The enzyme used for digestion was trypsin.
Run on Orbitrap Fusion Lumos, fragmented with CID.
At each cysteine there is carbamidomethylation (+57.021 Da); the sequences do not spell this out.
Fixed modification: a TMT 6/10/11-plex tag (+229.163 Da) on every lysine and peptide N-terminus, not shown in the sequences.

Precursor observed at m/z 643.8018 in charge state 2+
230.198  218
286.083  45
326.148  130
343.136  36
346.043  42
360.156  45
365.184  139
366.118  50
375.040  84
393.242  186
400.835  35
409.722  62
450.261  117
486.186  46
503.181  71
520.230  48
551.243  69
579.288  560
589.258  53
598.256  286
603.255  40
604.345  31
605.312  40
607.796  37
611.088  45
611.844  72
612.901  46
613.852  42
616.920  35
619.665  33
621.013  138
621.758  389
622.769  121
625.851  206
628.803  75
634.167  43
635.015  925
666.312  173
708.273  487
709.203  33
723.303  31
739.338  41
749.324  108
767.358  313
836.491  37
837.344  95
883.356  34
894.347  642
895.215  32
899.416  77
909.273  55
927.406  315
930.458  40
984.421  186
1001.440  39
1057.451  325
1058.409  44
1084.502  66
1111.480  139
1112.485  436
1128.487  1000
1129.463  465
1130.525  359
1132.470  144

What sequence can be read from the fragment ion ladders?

Converting the precursor at m/z 643.8018 (2+) to neutral mass gives 1285.589 Da.

y ladder, starting at 19.018 for water plus a proton, read from the C-terminus:
y? 520.230: +501.212 = a gap, left open
y? 837.344: +317.114 = possibly M + W
y? 894.347: +57.003 = G
Difference between MH+ and the last y ion: 392.25 = Y with the terminal +229.16

With a proton (1.007) as the starting point, the b ladder from the N-terminus reads:
b1 393.242: +392.235 = Y with the terminal +229.16
b2 450.261: +57.019 = G
b3 579.288: +129.027 = E
b4 666.312: +87.024 = S
b5 767.358: +101.046 = T
b6 927.406: +160.048 = C(+57.02)
b7 984.421: +57.015 = G
b8 1112.485: +128.064 = Q
Taking water and the last b ion from MH+ leaves 156.10 = R

YGESTCGQR is the matched peptide, and its calculated mass is 1285.592 Da.

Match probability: 99%
Fragment annotation: 520.23 y_4 | 837.34 y_7 | 894.35 y_8 | 393.24 b_1 | 450.26 b_2 | 579.29 b_3 | 666.31 b_4 | 767.36 b_5 | 927.41 b_6 | 984.42 b_7 | 1112.49 b_8 | 503.18 y_4-17 | 603.26 y_5-18 | 899.42 a_6